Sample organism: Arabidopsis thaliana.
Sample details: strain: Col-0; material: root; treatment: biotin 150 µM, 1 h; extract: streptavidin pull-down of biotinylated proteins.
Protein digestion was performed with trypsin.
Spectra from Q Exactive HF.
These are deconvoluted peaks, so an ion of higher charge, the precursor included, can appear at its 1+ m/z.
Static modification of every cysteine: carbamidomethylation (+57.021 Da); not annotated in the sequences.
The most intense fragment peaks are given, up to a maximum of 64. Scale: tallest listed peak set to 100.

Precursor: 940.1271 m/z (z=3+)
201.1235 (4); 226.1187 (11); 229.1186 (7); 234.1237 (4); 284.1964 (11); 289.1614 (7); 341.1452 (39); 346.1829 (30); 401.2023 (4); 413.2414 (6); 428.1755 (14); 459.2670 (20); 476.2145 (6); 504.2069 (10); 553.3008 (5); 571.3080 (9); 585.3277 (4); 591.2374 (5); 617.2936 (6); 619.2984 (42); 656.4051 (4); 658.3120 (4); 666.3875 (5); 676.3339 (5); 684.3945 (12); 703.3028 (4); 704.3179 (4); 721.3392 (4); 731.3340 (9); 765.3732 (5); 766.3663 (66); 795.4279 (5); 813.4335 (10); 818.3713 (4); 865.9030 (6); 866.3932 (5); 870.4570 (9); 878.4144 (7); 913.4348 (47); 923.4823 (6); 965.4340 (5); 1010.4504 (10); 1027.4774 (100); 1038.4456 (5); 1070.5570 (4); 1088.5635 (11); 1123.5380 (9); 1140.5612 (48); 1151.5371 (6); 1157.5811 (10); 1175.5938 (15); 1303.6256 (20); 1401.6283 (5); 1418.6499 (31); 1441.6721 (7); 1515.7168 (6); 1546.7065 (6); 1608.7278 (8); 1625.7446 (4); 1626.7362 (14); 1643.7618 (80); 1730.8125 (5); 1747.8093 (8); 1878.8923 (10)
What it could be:
1. ALVETGLEGAFSPQDYLNFFCLGNR - near certain
Mods: only the fixed ones
Monoisotopic mass: 2817.3432 Da
Precursor mass error: +5.8 ppm
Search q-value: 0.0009
Neutral mass: 2817.359 Da
Stretches of unproven order: A1-V3, T5-G6, A10-F11, N24-R25
Peak assignments:
289.1614: y2
346.1829: y3
459.2670: y4
619.2984: y5
766.3663: y6
913.4348: y7
1027.4774: y8
1140.5612: y9
1303.6256: y10
1418.6499: y11
1546.7065: y12
1643.7618: y13
865.9030: y14^2
284.1964: b3
413.2414: b4
571.3080: b6
684.3945: b7
813.4335: b8
870.4570: b9
1088.5635: b11
1175.5938: b12
1010.4504: y8-NH3
1123.5380: y9-NH3
1401.6283: y11-NH3
1625.7446: y13-H2O
1626.7362: y13-NH3
553.3008: b6-H2O
666.3875: b7-H2O
795.4279: b8-H2O
923.4823: b10-H2O
1070.5570: b11-H2O
1157.5811: b12-H2O
201.1235: internal-VE-CO
226.1187: internal-PQ
229.1186: internal-VE
341.1452: internal-PQD
401.2023: internal-ETGL
428.1755: internal-SPQD
504.2069: internal-PQDY
617.2936: internal-PQDYL
731.3340: internal-PQDYLN